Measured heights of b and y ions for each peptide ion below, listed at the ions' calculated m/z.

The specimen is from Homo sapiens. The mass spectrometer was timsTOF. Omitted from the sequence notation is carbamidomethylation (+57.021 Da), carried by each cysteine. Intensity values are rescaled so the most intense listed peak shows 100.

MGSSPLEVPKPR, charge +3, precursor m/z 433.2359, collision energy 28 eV
249.163 [90] = y4²⁺;
363.133 [95] = b4;
400.267 [42] = y3;
468.287 [70] = y8²⁺;
497.319 [100] = y4;
583.830 [50] = y11²⁺;
596.388 [73] = y5;
725.430 [18] = y6;
838.515 [37] = y7;
935.567 [31] = y8

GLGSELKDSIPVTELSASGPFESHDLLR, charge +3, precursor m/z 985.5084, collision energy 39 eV
516.314 [89] = y4;
585.799 [77] = y10²⁺;
685.388 [49] = b7;
713.875 [100] = b14²⁺;
740.405 [39] = y6;
1113.569 [69] = y9;
1135.569 [88] = y21²⁺;
1257.622 [57] = y11

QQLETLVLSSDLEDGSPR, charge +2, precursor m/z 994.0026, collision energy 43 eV
257.124 [88] = b2;
272.172 [81] = y2;
370.208 [60] = b3;
416.225 [69] = y4;
499.251 [89] = b4;
531.252 [99] = y5;
600.299 [58] = b5;
660.295 [86] = y6;
713.383 [68] = b6;
773.379 [45] = y7;
812.451 [48] = b7;
888.406 [81] = y8;
925.535 [50] = b8;
975.438 [50] = y9;
1012.567 [53] = b9;
1062.470 [94] = y10;
1175.554 [100] = y11;
1274.622 [37] = y12;
1387.706 [51] = y13;
1488.754 [62] = y14

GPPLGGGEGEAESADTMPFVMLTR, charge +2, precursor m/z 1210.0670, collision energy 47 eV
276.167 [63] = y2;
479.261 [51] = b6;
520.291 [29] = y4;
665.325 [63] = b8;
766.428 [25] = y6;
851.389 [37] = b10;
863.481 [37] = y7;
922.427 [58] = b11;
1051.469 [34] = b12;
1209.538 [98] = b14;
1210.596 [100] = y10

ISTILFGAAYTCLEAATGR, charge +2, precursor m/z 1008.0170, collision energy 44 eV
232.140 [31] = y2;
302.171 [51] = b3;
333.188 [33] = y3;
404.225 [45] = y4;
415.255 [100] = b4;
475.262 [43] = y5;
528.339 [60] = b5;
604.305 [30] = y6;
675.408 [25] = b6;
717.389 [40] = y7;
732.429 [40] = b7;
803.466 [23] = b8;
874.503 [64] = b9;
877.420 [14] = y8;
978.467 [21] = y9;
1037.567 [15] = b10;
1138.614 [24] = b11;
1141.531 [53] = y10;
1212.568 [85] = y11;
1283.605 [21] = y12;
1340.626 [57] = y13;
1487.695 [29] = y14;
1600.779 [57] = y15;
1611.809 [14] = b15

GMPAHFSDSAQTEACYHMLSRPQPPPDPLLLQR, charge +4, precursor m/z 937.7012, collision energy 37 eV
357.159 [77] = b4;
494.218 [59] = b5;
573.338 [61] = y10²⁺;
641.286 [30] = b6;
728.318 [62] = b7;
739.482 [41] = y6;
843.345 [30] = b8;
929.522 [71] = y16²⁺;
998.051 [100] = y17²⁺;
1048.615 [22] = y9;
1079.583 [42] = y18²⁺;
1129.473 [24] = b11;
1159.599 [30] = y19²⁺;
1189.509 [34] = b21²⁺;
1195.117 [41] = y20²⁺;
1310.162 [27] = y22²⁺

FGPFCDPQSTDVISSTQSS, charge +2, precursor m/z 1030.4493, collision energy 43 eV
596.252 [62] = y6;
609.249 [97] = b5;
709.336 [50] = y7;
724.276 [33] = b6;
808.405 [58] = y8;
923.432 [70] = y9;
949.387 [100] = b8;
1036.419 [65] = b9;
1111.511 [83] = y11;
1252.494 [50] = b11;
1351.562 [35] = b12;
1451.650 [67] = y14;
1464.646 [36] = b13;
1551.678 [26] = b14

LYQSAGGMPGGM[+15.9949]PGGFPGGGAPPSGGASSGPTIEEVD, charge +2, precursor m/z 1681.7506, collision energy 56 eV
362.156 [89] = y3;
405.213 [54] = b3;
491.198 [45] = y4;
492.245 [43] = b4;
563.282 [85] = b5;
604.282 [51] = y5;
620.304 [68] = b6;
677.325 [83] = b7;
802.383 [38] = y7;
808.366 [100] = b8;
859.404 [84] = y8;
946.436 [50] = y9;
962.440 [31] = b10;
1019.461 [52] = b11;
1033.468 [43] = y10;
1161.527 [51] = y12;
1218.548 [52] = y13;
1402.633 [72] = y15;
1499.686 [78] = y16;
1627.745 [41] = y18

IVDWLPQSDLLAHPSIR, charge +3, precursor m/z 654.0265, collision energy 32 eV
213.160 [6] = b2;
328.187 [14] = b3;
453.780 [9] = y8²⁺;
472.288 [13] = y4;
514.266 [8] = b4;
554.809 [11] = y10²⁺;
609.347 [8] = y5;
618.838 [13] = y11²⁺;
627.350 [11] = b5;
667.365 [100] = y12²⁺;
680.384 [15] = y6;
723.907 [17] = y13²⁺;
724.403 [14] = b6;
793.468 [6] = y7;
874.460 [23] = y15²⁺;
906.552 [5] = y8;
923.994 [13] = y16²⁺;
1021.579 [8] = y9;
1108.611 [3] = y10;
1167.604 [4] = b10;
1236.670 [6] = y11;
1333.722 [7] = y12

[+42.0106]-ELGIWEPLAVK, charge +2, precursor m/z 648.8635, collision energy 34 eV
285.145 [21] = b2;
342.166 [99] = b3;
455.250 [38] = b4;
527.355 [62] = y5;
641.329 [22] = b5;
656.398 [36] = y6;
842.477 [100] = y7;
955.561 [45] = y8;
980.509 [44] = b8;
1012.583 [75] = y9;
1125.667 [33] = y10

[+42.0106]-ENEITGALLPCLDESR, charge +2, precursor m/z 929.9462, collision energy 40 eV
415.146 [62] = b3;
506.221 [38] = y4;
528.230 [63] = b4;
629.278 [48] = b5;
686.299 [21] = b6;
757.336 [27] = b7;
779.335 [39] = y6;
870.420 [37] = b8;
876.388 [100] = y7;
983.504 [27] = b9;
989.472 [43] = y8;
1102.556 [24] = y9;
1173.593 [31] = y10;
1230.615 [18] = y11;
1331.662 [38] = y12;
1444.746 [24] = y13

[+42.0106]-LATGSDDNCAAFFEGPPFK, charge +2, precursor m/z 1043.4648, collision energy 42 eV
391.234 [17] = y3;
488.287 [32] = y4;
545.308 [100] = y5;
674.351 [22] = y6;
968.488 [18] = y8;
976.368 [24] = b9;
1039.525 [19] = y9;
1047.405 [28] = b10;
1110.562 [43] = y10;
1118.442 [23] = b11;
1412.579 [22] = b13;
1499.662 [30] = y13